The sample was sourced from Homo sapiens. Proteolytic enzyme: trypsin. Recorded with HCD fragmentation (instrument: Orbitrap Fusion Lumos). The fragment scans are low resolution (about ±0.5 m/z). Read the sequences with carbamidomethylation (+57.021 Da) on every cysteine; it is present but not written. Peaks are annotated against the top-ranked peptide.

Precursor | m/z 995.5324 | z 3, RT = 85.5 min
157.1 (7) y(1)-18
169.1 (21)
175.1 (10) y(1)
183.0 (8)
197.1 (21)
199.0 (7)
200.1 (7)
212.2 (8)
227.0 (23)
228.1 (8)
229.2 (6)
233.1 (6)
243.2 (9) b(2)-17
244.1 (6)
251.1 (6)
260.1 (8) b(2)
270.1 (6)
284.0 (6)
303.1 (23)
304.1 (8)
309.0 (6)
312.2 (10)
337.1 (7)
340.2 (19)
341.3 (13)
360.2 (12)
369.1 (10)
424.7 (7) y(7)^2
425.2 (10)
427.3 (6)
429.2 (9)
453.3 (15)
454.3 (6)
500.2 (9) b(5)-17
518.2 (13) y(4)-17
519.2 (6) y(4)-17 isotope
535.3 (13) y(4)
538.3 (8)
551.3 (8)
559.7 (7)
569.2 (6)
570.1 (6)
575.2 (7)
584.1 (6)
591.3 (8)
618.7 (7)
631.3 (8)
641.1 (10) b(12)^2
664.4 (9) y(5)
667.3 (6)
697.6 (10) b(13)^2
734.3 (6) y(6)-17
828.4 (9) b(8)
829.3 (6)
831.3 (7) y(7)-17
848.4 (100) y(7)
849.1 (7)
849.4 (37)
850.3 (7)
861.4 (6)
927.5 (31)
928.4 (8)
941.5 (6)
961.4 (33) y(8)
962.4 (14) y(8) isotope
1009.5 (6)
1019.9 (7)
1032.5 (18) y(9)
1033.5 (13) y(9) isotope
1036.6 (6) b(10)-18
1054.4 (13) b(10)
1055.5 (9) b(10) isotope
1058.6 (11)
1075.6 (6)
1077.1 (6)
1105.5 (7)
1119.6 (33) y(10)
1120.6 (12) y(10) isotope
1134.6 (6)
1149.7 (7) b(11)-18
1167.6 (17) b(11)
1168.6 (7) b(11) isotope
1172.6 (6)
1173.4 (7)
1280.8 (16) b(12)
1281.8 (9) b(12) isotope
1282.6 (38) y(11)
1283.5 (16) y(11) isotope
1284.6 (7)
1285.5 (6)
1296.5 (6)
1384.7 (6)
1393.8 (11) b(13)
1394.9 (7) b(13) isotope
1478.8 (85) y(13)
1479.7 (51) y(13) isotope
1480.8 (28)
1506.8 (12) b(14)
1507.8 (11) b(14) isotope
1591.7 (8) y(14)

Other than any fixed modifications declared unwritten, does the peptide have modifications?
No reportable modification.

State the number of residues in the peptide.
Its length is 27 residues.

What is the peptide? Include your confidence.
MKSLGPDVPELIILPVYSALPSEMQTR (confidence 99%)

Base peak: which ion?
The ion y(7) gives the peak at m/z 848.4; it corresponds to the last 7 residues (PSEMQTR), charge 1+.

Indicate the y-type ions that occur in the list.
y1, y4, y5, y7, y8, y9, y10, y11, y13 and y14.

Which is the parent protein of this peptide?
ATP-dependent RNA helicase DHX8 (DHX8, Q14562), residues 797 to 823.